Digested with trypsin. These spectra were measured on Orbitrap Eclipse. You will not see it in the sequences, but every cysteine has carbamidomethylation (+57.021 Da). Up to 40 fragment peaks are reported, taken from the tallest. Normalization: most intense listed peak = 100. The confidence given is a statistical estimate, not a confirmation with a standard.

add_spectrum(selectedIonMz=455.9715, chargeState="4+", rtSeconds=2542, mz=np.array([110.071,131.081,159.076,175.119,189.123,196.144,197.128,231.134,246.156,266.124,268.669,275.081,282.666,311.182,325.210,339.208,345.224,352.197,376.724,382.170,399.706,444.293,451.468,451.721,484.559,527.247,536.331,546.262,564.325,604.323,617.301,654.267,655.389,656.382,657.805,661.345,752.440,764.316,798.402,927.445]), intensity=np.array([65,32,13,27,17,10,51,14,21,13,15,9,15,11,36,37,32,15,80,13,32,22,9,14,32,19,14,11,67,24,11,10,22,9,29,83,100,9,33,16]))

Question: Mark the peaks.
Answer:
175.12: y1+
246.16: y2+
345.22: y3+
444.29: y4+
604.32: y5+
661.35: y6+
798.40: y7+
399.71: y7++
927.45: y8+
657.81: y11++
484.56: y12+++
527.25: y14+++
352.20: b4-H2O+
764.32: b7-NH3+
382.17: b7-H2O++
451.47: parent-H2O++++
266.12: int(GAH)
275.08: int(CN)
110.07: imm(H)
451.72: parent-H2O++++ isotope

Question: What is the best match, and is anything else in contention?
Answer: {"QLGAHCNIEHGCVVAR": "near certain, 99%"}

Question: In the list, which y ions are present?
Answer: y1, y2, y3, y4, y5, y6, y7, y8, y11, y12 and y14.

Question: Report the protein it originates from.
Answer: UDP-N-acetylglucosamine 1-carboxyvinyltransferase (murA, P9WJM1), residues 133 to 148 (shared; other genes: 1).